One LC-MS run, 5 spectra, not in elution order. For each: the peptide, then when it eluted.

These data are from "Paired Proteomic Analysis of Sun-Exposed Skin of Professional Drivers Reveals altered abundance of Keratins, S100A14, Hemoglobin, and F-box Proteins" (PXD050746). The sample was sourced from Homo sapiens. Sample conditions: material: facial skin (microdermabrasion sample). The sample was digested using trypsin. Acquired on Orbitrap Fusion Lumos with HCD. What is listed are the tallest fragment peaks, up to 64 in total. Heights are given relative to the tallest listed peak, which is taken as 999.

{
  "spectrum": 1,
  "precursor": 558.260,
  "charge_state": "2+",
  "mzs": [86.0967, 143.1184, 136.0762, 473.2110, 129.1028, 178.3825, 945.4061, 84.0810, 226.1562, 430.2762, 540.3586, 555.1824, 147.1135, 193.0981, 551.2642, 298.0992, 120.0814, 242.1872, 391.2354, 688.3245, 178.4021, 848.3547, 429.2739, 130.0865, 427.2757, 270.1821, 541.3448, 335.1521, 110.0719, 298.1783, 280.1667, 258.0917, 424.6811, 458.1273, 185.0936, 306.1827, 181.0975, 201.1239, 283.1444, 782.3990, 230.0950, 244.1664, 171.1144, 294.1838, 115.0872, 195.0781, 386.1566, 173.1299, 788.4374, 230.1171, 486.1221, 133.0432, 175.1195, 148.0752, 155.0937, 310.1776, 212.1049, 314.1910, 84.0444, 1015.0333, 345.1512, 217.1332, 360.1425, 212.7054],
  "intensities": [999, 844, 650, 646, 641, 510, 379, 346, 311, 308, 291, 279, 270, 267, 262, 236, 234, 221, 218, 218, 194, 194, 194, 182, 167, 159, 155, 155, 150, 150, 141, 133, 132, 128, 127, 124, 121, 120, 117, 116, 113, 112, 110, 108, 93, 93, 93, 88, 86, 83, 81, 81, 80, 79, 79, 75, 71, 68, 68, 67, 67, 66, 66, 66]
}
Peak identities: 147.1135 [y1 +K], 294.1838 [y2 +F], 391.2354 [y3 +P], 551.2642 [y4 +C[Carbamidomethyl]], 688.3245 [y5 +H], 848.3547 [y6 +C[Carbamidomethyl]], 424.6811 [y6^2], 945.4061 [y7 +P], 473.2110 [y7^2], 171.1144 [b2 +GL], 129.1028 [y1-18], 130.0865 [y1-17], 143.1184 [a2], 458.1273 [internal-C[Carbamidomethyl]HC[Carbamidomethyl]], 555.1824 [internal-PC[Carbamidomethyl]HC[Carbamidomethyl]], 84.0810 [K-17 immonium], 86.0967 [L/I immonium], 110.0719 [H immonium], 120.0814 [F immonium], 133.0432 [C(cam) immonium]
Rank 1: GLPC[Carbamidomethyl]HC[Carbamidomethyl]PFK
Probability: 0.99
Retention time: 41.2 min

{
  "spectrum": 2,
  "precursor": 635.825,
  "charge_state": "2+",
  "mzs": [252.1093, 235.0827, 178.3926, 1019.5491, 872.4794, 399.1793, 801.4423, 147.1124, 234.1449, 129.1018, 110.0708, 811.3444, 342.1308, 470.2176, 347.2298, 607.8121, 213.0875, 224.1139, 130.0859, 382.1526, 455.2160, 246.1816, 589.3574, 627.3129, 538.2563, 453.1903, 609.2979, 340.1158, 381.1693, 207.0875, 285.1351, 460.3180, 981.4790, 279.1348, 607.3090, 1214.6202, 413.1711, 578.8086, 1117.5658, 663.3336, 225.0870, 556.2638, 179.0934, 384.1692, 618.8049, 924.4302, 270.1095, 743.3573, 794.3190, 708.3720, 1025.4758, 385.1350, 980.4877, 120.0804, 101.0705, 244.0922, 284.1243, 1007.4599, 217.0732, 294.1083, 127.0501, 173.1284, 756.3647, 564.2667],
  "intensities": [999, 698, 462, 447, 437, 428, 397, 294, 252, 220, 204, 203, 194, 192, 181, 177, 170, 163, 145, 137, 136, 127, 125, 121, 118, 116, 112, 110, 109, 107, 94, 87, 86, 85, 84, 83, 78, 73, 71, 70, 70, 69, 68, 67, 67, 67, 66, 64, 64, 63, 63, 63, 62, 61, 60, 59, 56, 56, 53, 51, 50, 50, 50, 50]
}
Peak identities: 147.1124 [y1 +K], 246.1816 [y2 +V], 347.2298 [y3 +T], 460.3180 [y4 +L], 589.3574 [y5 +E], 801.4423 [y7 +PD], 872.4794 [y8 +A], 1019.5491 [y9 +F], 578.8086 [y10^2 +H], 252.1093 [b2 +NH], 399.1793 [b3 +F], 470.2176 [b4 +A], 811.3444 [b7 +PDE], 924.4302 [b8 +L], 1025.4758 [b9 +T], 129.1018 [y1-18], 130.0859 [y1-17], 235.0827 [b2-17], 381.1693 [b3-18], 382.1526 [b3-17], 453.1903 [b4-17], 794.3190 [b7-17], 1007.4599 [b9-18], 224.1139 [a2], 627.3129 [prec-17^2], 213.0875 [internal-PD], 284.1243 [internal-APD], 285.1351 [internal-HF], 342.1308 [internal-PDE], 413.1711 [internal-APDE], 455.2160 [internal-PDEL], 556.2638 [internal-PDELT], 110.0708 [H immonium], 120.0804 [F immonium]
Rank 1: NHFAPDELTVK
Probability: 0.99
Retention time: 37.6 min

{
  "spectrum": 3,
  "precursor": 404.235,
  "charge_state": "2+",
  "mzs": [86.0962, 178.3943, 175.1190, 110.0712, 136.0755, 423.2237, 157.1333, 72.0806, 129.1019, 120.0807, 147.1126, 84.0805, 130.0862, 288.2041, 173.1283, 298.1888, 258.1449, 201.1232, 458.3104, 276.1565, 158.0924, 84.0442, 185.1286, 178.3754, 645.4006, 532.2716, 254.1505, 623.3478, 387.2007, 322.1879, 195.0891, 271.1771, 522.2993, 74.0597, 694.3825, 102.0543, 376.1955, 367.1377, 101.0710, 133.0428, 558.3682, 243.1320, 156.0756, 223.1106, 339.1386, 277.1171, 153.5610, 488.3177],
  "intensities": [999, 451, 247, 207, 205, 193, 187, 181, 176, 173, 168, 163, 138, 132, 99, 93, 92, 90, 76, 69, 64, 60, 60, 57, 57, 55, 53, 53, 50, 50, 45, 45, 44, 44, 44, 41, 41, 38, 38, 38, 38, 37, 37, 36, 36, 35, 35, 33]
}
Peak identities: 147.1126 [y1 +K], 276.1565 [y2 +E], 423.2237 [y3 +F], 522.2993 [y4 +V], 623.3478 [y5 +T], 694.3825 [y6 +A], 185.1286 [b2 +LA], 129.1019 [y1-18], 130.0862 [y1-17], 258.1449 [y2-18], 157.1333 [a2], 173.1283 [internal-TV-28], 201.1232 [internal-TV], 277.1171 [internal-FE], 72.0806 [V immonium], 74.0597 [T immonium], 84.0442 [E-18 immonium], 84.0805 [K-17 immonium], 86.0962 [L/I immonium], 102.0543 [E immonium], 120.0807 [F immonium]
Rank 1: LATVFEK
Probability: 0.99
Retention time: 32.4 min

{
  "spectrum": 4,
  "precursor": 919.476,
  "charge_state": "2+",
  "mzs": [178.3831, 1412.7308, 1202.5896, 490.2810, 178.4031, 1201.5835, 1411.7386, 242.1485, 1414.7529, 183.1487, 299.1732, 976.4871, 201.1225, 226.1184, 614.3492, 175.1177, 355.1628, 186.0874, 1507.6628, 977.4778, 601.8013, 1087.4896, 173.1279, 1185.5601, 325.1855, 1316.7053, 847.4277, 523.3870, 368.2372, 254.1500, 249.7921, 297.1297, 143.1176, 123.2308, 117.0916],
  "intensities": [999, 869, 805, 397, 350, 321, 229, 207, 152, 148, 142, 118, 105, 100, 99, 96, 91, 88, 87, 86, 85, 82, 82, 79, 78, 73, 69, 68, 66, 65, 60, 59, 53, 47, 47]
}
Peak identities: 175.1177 [y1 +R], 490.2810 [y4 +AMI], 847.4277 [y7 +ELD], 976.4871 [y8 +E], 1201.5835 [y10 +PQ], 1411.7386 [y12 +PL], 242.1485 [b3 +AGL], 299.1732 [b4 +G], 1087.4896 [y9-17], 355.1628 [internal-PQE]
Rank 1: AGLGQPLPQEELDAMIR
Probability: 0.99
Retention time: 75.0 min

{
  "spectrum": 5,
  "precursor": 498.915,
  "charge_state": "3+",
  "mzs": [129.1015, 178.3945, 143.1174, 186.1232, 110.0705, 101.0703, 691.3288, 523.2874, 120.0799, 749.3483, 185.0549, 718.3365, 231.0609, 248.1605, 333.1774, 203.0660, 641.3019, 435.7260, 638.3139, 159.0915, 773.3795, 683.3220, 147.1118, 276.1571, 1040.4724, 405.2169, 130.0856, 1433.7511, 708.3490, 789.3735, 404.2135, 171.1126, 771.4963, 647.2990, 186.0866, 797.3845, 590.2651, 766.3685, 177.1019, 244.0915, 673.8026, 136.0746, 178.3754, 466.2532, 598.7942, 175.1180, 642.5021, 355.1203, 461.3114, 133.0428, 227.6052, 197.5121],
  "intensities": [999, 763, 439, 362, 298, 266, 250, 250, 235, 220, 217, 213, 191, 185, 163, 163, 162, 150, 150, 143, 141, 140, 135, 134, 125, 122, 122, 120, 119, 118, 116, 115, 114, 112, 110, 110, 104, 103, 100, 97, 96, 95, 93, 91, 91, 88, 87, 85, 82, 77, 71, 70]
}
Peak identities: 276.1571 [y2 +KE], 333.1774 [y3 +G], 404.2135 [y4 +A], 647.2990 [y6 +DQ], 718.3365 [y7 +A], 789.3735 [y8 +A], 1040.4724 [y10 +NH], 691.3288 [y14^2], 171.1126 [b2 +LG], 143.1174 [a2], 101.0703 [Q immonium], 110.0705 [H immonium]
Rank 1: LGQGVNHAADQAGKE
Probability: 0.99
Retention time: 15.7 min